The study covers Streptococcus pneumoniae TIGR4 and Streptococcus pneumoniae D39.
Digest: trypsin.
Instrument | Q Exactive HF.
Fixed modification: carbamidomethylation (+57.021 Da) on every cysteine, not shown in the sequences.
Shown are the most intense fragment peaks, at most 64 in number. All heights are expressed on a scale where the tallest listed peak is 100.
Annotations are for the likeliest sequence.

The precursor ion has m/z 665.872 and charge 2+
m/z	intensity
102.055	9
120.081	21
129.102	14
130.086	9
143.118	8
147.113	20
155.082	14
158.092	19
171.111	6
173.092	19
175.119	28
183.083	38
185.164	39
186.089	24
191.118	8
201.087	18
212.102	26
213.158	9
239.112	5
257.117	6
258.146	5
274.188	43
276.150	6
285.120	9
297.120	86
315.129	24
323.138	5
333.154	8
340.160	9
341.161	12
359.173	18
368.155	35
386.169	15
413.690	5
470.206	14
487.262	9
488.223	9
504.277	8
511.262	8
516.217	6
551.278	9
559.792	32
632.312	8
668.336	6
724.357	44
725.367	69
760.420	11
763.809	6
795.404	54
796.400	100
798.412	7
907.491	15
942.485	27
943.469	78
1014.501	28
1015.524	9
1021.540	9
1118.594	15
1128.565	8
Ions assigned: {"147.11": "y1", "276.15": "y2", "760.42": "y6", "907.49": "y7", "1021.54": "y8", "511.26": "y8 2+", "1118.59": "y9", "559.79": "y9 2+", "213.16": "b2", "129.10": "y1-H2O", "130.09": "y1-NH3", "258.15": "y2-H2O", "551.28": "y9-NH3 2+", "185.16": "a2", "102.06": "imm E", "120.08": "imm F"}
Best match: VLPNFKENLEK
Chance of being right: 99%
Modifications: none; Formula: C61H99N15O18; Calculated mass: 1329.7293 Da; Intensity explained: 19%; Cleavages seen: 6 of 10; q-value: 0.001; Protein: Aminopeptidase PepS (pepS, A0A0H2ZQA9); Protein positions: 2-12; Order taken from the database: V1-L2, K6-L9
Likely also present: EANAFAGYTEVR [z=2] - y1 175.12, b2 201.09, y2 274.19, b3 315.13, b4 386.17, y4 504.28, y7 795.40